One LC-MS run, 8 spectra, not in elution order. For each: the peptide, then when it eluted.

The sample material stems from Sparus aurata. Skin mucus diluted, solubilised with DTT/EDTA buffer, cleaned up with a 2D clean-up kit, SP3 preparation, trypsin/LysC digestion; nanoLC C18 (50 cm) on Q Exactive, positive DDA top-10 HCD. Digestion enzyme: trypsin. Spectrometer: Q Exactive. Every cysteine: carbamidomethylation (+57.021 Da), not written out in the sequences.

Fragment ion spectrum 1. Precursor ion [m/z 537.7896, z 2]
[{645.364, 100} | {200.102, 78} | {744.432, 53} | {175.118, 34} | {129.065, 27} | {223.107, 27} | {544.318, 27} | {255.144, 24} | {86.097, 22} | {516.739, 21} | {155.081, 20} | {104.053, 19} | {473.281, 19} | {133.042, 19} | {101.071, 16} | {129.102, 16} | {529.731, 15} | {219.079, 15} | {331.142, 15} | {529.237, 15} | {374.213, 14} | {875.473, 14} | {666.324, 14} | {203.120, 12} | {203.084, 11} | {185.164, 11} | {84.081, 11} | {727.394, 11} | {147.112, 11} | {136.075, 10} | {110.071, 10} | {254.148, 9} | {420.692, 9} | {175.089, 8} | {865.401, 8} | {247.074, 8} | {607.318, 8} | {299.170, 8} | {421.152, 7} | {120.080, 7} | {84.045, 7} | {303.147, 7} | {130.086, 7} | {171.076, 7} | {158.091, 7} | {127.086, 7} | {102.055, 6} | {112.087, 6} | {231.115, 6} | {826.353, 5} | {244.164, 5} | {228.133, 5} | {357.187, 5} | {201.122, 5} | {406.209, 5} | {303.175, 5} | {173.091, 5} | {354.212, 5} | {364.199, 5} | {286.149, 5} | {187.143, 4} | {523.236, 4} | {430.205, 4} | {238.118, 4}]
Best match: GAAMVTAVAQR
P(correct): 99%
Close rivals: none in contention
Ions assigned: 175.12 y1 | 303.18 y2 | 374.21 y3 | 473.28 y4 | 544.32 y5 | 645.36 y6 | 744.43 y7 | 875.47 y8 | 129.07 b2 | 200.10 b3 | 331.14 b4 | 430.21 b5 | 158.09 y1-NH3 | 286.15 y2-NH3 | 357.19 y3-NH3 | 101.07 a2 | 303.15 a4 | 155.08 int(TA-H2O) | 173.09 int(TA) | 175.09 int(AM-CO) | 201.12 int(VT) | 203.08 int(AM) | 203.12 int(MV-CO) | 231.12 int(MV) | 299.17 int(VAQ) | 84.05 imm(Q-NH3) | 104.05 imm(M) | 112.09 imm(R-NH3)
tR = 35.3 min

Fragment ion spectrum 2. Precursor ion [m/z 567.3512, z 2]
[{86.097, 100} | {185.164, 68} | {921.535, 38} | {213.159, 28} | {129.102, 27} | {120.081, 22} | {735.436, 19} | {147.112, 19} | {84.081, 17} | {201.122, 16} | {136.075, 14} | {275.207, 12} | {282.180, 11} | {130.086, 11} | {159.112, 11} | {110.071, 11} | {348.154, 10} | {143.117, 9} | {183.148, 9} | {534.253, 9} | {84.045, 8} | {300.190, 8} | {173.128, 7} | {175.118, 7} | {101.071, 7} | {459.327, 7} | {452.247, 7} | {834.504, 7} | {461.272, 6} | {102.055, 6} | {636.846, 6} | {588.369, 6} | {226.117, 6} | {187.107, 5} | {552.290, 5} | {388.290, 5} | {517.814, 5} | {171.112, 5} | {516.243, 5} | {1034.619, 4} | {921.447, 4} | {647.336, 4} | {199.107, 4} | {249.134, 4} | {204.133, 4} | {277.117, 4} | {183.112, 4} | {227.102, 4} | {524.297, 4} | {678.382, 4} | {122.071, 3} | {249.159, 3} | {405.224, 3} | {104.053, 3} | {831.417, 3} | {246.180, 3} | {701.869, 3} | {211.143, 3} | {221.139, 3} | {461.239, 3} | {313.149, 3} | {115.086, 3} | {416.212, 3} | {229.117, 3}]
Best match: VLSVFEAIKK
P(correct): 99%
Close rivals: none in contention
Ions assigned: 147.11 y1 | 275.21 y2 | 388.29 y3 | 459.33 y4 | 588.37 y5 | 735.44 y6 | 834.50 y7 | 921.54 y8 | 461.27 y8++ | 1034.62 y9 | 517.81 y9++ | 213.16 b2 | 300.19 b3 | 129.10 y1-H2O | 130.09 y1-NH3 | 282.18 b3-H2O | 185.16 a2 | 159.11 int(SV-CO) | 173.13 int(LS-CO) | 183.11 int(LS-H2O) | 187.11 int(SV) | 201.12 int(LS) | 277.12 int(FE) | 348.15 int(FEA) | 461.24 int(FEAI) | 84.05 imm(E-H2O) | 84.08 imm(K-NH3) | 86.10 imm(L/I) | 102.06 imm(E) | 120.08 imm(F)
tR = 76.9 min

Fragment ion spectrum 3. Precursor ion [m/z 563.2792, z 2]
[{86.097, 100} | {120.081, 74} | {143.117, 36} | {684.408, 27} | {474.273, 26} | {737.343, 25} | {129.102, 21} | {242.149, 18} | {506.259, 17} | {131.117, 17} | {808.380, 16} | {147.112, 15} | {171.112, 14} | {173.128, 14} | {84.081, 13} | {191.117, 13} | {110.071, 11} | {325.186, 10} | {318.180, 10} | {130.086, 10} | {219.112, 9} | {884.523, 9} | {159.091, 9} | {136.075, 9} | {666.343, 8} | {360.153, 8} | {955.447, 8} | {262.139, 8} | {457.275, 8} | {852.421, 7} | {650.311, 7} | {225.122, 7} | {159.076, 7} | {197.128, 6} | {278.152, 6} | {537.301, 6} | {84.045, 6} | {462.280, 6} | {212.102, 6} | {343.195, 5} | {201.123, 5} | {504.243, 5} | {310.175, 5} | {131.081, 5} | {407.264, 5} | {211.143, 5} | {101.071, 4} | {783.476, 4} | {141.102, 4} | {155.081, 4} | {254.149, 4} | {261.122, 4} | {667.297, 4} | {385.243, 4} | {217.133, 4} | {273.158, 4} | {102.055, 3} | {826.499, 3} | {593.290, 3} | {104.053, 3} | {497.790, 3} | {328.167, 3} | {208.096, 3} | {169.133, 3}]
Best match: GIFASGSPFDK
P(correct): 90%
Close rivals: none in contention
Ions assigned: 147.11 y1 | 262.14 y2 | 506.26 y4 | 593.29 y5 | 650.31 y6 | 737.34 y7 | 808.38 y8 | 955.45 y9 | 171.11 b2 | 318.18 b3 | 129.10 y1-H2O | 130.09 y1-NH3 | 143.12 a2 | 131.08 int(AS-CO) | 159.08 int(AS) | 191.12 int(FA-CO) | 219.11 int(FA) | 360.15 int(PFD) | 84.08 imm(K-NH3) | 86.10 imm(L/I) | 120.08 imm(F)
Likely also present: LQTVPLPVMK, 2+, precursor 563.34. Ions: 242.15 b2 | 278.15 y2 | 343.20 b3 | 474.27 y4 | 684.41 y6 | 783.48 y7 | 884.52 y8
tR = 87.6 min

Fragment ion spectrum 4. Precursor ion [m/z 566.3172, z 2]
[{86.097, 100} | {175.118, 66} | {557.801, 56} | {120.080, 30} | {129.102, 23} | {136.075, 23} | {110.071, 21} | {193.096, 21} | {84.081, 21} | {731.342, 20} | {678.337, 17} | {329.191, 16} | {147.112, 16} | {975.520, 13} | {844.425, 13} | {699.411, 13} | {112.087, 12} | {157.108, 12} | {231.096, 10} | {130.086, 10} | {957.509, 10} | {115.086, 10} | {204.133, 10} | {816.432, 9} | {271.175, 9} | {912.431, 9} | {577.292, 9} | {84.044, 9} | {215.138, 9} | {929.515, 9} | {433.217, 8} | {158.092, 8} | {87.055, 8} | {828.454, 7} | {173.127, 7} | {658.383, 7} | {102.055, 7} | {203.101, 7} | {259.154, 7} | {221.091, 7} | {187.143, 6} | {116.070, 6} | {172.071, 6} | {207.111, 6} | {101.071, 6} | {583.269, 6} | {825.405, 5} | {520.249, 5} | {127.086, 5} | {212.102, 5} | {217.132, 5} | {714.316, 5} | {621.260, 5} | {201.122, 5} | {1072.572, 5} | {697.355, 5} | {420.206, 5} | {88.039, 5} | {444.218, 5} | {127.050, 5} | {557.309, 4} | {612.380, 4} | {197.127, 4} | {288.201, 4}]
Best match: RFESPNILR
P(correct): 99%
Close rivals: none in contention
Ions assigned: 175.12 y1 | 288.20 y2 | 612.38 y5 | 699.41 y6 | 828.45 y7 | 975.52 y8 | 433.22 b3 | 520.25 b4 | 731.34 b6 | 844.43 b7 | 957.51 b8 | 157.11 y1-H2O | 158.09 y1-NH3 | 271.18 y2-NH3 | 714.32 b6-NH3 | 816.43 a7 | 929.52 a8 | 557.31 parent-H2O++ | 557.80 parent-NH3++ | 212.10 int(PN) | 84.04 imm(E-H2O) | 86.10 imm(L/I) | 87.06 imm(N) | 102.06 imm(E) | 112.09 imm(R-NH3) | 120.08 imm(F)
tR = 50.3 min

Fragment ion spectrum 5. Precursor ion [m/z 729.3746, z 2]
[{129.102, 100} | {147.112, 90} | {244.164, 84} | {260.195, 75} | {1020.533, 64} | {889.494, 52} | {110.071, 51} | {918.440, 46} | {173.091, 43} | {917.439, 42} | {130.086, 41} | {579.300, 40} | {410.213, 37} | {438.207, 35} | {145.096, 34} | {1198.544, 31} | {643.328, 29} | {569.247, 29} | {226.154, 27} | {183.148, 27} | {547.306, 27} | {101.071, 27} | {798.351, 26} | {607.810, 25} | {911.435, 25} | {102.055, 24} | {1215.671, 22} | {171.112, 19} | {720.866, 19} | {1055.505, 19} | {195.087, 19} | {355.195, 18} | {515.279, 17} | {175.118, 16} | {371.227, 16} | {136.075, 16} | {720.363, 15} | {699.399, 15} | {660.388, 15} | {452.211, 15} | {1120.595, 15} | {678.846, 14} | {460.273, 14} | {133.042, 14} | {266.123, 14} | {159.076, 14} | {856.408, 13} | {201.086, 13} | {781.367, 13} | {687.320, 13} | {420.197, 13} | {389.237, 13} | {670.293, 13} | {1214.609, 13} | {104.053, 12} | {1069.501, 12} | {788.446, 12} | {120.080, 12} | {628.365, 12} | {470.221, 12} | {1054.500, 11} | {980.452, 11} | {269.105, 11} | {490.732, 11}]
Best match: TAAGHMTQLSAELK
P(correct): 99%
Close rivals: none in contention
Ions assigned: 147.11 y1 | 260.20 y2 | 389.24 y3 | 460.27 y4 | 547.31 y5 | 660.39 y6 | 788.45 y7 | 889.49 y8 | 1020.53 y9 | 579.30 y10++ | 1214.61 y11 | 607.81 y11++ | 643.33 y12++ | 678.85 y13++ | 173.09 b2 | 438.21 b5 | 569.25 b6 | 670.29 b7 | 798.35 b8 | 911.44 b9 | 1069.50 b11 | 1198.54 b12 | 129.10 y1-H2O | 130.09 y1-NH3 | 371.23 y3-H2O | 420.20 b5-H2O | 980.45 b10-H2O | 490.73 b10-H2O++ | 145.10 a2 | 410.21 a5 | 720.36 parent-H2O++ | 159.08 int(SA) | 195.09 int(GH) | 201.09 int(AE) | 266.12 int(AGH) | 269.11 int(HM) | 101.07 imm(Q) | 102.06 imm(E) | 104.05 imm(M) | 110.07 imm(H) | 720.87 parent-H2O++ 13C
tR = 51.9 min

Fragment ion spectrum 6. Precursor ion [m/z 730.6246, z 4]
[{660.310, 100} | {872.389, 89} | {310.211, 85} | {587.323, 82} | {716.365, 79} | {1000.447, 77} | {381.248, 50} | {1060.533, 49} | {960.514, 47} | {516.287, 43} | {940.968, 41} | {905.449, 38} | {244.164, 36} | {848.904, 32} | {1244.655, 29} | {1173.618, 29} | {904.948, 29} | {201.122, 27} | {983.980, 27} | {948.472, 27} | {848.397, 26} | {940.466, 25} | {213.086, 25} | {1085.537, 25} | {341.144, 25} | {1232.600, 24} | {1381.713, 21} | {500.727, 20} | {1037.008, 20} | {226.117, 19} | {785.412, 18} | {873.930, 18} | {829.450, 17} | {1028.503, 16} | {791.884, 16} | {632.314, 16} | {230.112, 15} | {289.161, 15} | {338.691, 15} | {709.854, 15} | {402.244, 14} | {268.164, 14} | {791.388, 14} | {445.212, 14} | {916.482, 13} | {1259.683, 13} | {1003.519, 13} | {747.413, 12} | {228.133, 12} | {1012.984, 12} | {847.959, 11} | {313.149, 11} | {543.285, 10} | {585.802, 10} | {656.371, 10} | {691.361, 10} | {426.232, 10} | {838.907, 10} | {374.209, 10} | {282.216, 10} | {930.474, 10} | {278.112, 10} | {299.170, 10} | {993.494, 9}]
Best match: TCRLEPDQPQSIIHALGSSLEANLNR
P(correct): 99%
Close rivals: none in contention
Ions assigned: 289.16 y2 | 402.24 y3 | 516.29 y4 | 587.32 y5 | 716.37 y6 | 829.45 y7 | 916.48 y8 | 1003.52 y9 | 1060.53 y10 | 1173.62 y11 | 1244.66 y12 | 1381.71 y13 | 691.36 y13++ | 847.96 y16++ | 960.51 y18++ | 660.31 b5 | 872.39 b7 | 1000.45 b8 | 500.73 b8++ | 873.93 b15++ | 930.47 b16++ | 993.49 b18-H2O++ | 1037.01 b19-H2O++ | 632.31 a5 | 201.12 int(SI) | 213.09 int(PD) | 226.12 int(QP) | 228.13 int(NL) | 299.17 int(ANL) | 313.15 int(PQS) | 341.14 int(PDQ) | 426.23 int(PQSI)
tR = 142.2 min

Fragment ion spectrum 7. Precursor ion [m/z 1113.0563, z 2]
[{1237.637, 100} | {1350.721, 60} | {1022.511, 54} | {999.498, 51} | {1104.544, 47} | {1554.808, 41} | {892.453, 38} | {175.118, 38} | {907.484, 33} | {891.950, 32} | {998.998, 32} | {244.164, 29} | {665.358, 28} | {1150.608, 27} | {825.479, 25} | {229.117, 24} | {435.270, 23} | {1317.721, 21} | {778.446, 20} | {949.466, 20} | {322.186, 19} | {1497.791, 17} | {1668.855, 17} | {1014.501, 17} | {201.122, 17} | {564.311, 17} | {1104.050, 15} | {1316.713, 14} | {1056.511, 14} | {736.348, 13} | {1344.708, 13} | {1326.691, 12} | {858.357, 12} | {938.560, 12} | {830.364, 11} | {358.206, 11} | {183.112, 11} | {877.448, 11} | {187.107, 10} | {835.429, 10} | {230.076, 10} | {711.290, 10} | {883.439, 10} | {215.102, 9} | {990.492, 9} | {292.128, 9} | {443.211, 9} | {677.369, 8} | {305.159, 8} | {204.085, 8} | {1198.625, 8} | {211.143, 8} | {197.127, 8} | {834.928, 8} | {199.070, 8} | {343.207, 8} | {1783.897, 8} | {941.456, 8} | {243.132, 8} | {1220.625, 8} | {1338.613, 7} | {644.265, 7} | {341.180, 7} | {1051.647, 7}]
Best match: IDVDNNGFISKDELTELFR
P(correct): 99%
Close rivals: none in contention
Ions assigned: 175.12 y1 | 322.19 y2 | 435.27 y3 | 564.31 y4 | 665.36 y5 | 778.45 y6 | 907.48 y7 | 1022.51 y8 | 1150.61 y9 | 1237.64 y10 | 1350.72 y11 | 1497.79 y12 | 1554.81 y13 | 1668.86 y14 | 834.93 y14++ | 891.95 y15++ | 949.47 y16++ | 999.00 y17++ | 1056.51 y18++ | 229.12 b2 | 443.21 b4 | 305.16 y2-NH3 | 883.44 y15-NH3++ | 990.49 y17-NH3++ | 711.29 b7-NH3 | 858.36 b8-NH3 | 201.12 a2 | 1104.05 parent-H2O++ | 1104.54 parent-NH3++ | 187.11 int(DV-CO) | 215.10 int(DV) | 230.08 int(DN) | 243.13 int(EL) | 835.43 y14++ 13C | 892.45 y15++ 13C | 999.50 y17++ 13C
tR = 141.9 min

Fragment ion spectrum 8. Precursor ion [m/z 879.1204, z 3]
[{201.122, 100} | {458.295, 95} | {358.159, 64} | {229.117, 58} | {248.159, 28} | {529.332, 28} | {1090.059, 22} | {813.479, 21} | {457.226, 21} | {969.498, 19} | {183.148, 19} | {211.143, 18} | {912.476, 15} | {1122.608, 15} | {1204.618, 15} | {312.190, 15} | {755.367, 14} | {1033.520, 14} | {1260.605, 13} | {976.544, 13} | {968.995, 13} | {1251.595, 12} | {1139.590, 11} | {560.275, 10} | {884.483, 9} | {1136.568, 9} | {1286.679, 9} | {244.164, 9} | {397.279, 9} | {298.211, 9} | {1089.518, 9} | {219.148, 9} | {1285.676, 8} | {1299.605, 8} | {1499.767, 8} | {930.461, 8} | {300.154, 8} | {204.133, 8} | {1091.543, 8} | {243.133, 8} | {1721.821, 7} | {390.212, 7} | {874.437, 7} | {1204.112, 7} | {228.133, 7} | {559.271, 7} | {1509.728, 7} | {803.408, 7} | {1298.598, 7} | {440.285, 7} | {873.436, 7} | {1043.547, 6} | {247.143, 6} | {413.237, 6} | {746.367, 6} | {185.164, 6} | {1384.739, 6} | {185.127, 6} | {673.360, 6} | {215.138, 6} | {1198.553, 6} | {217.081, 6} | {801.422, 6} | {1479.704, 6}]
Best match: DIEVLEGRPIYVDCYGNLAPLTK
P(correct): 99%
Close rivals: none in contention
Ions assigned: 248.16 y2 | 458.30 y4 | 529.33 y5 | 813.48 y8 | 976.54 y9 | 1136.57 y10 | 1251.60 y11 | 969.00 y17++ | 1033.52 y18++ | 1090.06 y19++ | 1139.59 y20++ | 1204.11 y21++ | 229.12 b2 | 358.16 b3 | 457.23 b4 | 912.48 b8 | 1122.61 b10 | 1285.68 b11 | 1384.74 b12 | 1499.77 b13 | 1089.52 b19++ | 440.29 y4-H2O | 560.28 y10-NH3++ | 201.12 a2 | 884.48 a8 | 873.44 parent-NH3+++ | 183.15 int(PI-CO) | 185.13 int(LA) | 211.14 int(PI) | 215.14 int(LT) | 228.13 int(NL) | 243.13 int(IE) | 300.15 int(LEG) | 312.19 int(PLT) | 969.50 y17++ 13C | 1204.62 y21++ 13C | 1286.68 b11 13C
tR = 135.0 min